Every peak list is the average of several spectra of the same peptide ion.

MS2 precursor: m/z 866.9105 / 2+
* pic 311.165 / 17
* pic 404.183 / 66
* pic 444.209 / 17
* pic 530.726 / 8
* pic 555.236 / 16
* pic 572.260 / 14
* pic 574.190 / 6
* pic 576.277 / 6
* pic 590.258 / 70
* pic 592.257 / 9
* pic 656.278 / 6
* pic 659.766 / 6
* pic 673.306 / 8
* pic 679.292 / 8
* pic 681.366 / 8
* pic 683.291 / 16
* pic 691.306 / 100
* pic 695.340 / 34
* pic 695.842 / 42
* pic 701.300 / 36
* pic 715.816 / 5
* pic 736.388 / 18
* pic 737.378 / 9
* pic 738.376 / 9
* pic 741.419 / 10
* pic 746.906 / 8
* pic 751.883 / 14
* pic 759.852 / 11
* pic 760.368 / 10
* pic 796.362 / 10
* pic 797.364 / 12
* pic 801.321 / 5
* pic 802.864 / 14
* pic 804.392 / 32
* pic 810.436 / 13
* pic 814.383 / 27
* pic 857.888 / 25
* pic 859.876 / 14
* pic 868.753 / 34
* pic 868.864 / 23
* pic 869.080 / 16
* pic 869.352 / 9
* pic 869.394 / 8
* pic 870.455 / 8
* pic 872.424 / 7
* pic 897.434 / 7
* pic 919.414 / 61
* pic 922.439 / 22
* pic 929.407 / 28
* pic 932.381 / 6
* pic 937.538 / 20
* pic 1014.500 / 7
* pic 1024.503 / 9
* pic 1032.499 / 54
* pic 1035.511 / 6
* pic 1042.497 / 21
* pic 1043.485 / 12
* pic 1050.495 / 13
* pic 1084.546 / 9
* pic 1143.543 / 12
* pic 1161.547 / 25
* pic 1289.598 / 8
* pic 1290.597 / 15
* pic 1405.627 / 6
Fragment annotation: [(404.183, "y4"), (590.258, "y5"), (691.306, "y6"), (804.392, "y7"), (919.414, "y8"), (1032.499, "y9"), (1161.547, "y10"), (1289.598, "y11"), (802.864, "y14^2"), (444.209, "b5"), (572.260, "b6"), (701.300, "b7"), (814.383, "b8"), (929.407, "b9"), (1042.497, "b10"), (1143.543, "b11"), (673.306, "y6-H2O"), (1014.500, "y9-H2O"), (311.165, "b4-H2O"), (555.236, "b6-NH3"), (683.291, "b7-H2O"), (796.362, "b8-H2O"), (797.364, "b8-NH3"), (857.888, "prec-H2O^2"), (1043.485, "b10 M+1")]
Possible identities:
1. AGSLDQELDITWGDGR: 0.99
Chemical formula: C73H113N21O28; Theoretical neutral mass: 1731.8064 Da; Share of listed intensity explained: 60%; Backbone bonds with an ion: 9 of 15

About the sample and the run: Origin (species): Zea mays. Frag. method: CID.